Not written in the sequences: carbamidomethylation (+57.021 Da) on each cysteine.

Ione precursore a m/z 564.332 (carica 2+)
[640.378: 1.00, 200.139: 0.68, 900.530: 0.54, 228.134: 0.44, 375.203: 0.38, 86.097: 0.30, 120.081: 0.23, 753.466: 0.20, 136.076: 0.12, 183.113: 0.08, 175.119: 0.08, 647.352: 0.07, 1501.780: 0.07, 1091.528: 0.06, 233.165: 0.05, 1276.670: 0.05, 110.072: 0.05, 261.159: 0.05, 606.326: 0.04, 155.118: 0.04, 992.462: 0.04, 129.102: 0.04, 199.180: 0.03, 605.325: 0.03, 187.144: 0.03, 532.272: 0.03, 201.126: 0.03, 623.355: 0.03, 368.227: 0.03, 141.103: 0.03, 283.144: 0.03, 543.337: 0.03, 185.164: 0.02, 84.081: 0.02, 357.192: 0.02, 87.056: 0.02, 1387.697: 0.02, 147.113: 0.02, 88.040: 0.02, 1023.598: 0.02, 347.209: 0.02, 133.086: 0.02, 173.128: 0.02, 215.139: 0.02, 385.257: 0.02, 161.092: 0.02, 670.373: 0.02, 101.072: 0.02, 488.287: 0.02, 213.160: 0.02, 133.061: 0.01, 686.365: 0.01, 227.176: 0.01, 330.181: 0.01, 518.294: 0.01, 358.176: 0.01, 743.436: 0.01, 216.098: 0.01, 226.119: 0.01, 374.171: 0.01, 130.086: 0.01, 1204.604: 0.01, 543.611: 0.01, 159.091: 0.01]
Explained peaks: y1+ 175.119, y3+ 385.257, y6+ 640.378, y7+ 753.466, y8+ 900.530, b2+ 228.134, b3+ 375.203, b4+ 488.287, y3-NH3+ 368.227, y6-NH3+ 623.355, b3-H2O+ 357.192, b3-NH3+ 358.176, a1+ 87.056, a2+ 200.139, a3+ 347.209, internal IF-CO 233.165, internal IF 261.159, imm. L/I 86.097, imm. F 120.081
Possible peptides:
  NIFLPGTPIR | near certain, 99%
Modified residues: none | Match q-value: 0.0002

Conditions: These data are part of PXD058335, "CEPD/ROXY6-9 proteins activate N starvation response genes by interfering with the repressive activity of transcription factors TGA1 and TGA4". Derived from Arabidopsis thaliana. Roots labeled with 150 µM biotin for 1 h; streptavidin bead enrichment of biotinylated proteins, SDS-PAGE in-gel trypsin digest, C18 StageTip cleanup; nanoLC-MS/MS on Q Exactive HF, DDA top10 HCD. Recorded for this sample: strain: Col-0; material: root; treatment: biotin 150 µM, 1 h; extract: streptavidin pull-down of biotinylated proteins. Peptides were produced with trypsin as the protease. The experiment used Q Exactive HF as its mass spectrometer. Note that fragments of known charge are reported as if singly charged.